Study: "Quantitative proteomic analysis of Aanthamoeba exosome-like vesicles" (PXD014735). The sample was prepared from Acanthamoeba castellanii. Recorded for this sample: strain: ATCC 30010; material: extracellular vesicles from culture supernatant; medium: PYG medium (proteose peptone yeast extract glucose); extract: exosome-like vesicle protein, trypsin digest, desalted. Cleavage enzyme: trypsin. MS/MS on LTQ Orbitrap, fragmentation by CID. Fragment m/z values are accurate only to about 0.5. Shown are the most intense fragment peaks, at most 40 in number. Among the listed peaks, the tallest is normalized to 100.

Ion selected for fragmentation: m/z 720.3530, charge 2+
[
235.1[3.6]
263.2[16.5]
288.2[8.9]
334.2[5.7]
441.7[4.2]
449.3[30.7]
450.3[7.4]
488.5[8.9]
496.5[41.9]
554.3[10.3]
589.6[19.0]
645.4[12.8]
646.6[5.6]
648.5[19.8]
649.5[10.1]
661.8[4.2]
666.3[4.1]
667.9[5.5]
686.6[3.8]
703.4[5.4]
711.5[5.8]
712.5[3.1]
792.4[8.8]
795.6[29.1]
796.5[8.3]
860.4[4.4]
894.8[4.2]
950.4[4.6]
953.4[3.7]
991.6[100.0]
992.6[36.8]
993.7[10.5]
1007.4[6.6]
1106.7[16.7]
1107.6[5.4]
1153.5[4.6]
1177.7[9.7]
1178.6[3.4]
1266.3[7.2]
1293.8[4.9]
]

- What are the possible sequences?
  #1 FDADPVFC[+57.0215]SLLR [near certain]

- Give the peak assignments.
  235.1: a2
263.2: b2
288.2: y2
334.2: b3
449.3: b4
450.3: b4 isotope
488.5: y4
496.5: y8^2+
554.3: y9^2+
589.6: y10^2+
645.4: b6
646.6: b6 isotope
648.5: y5
649.5: y5 isotope
711.5: prec-18^2+
792.4: b7
795.6: y6
796.5: y6 isotope
991.6: y8
992.6: y8 isotope
1106.7: y9
1107.6: y9 isotope
1177.7: y10
1178.6: y10 isotope

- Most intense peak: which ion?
  Peak m/z 991.6 -> y8: the last 8 residues (PVFCSLLR), charge 1+.

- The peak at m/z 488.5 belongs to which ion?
  The ion at m/z 488.5 is y4, corresponding to the last 4 residues (SLLR), charge 1+.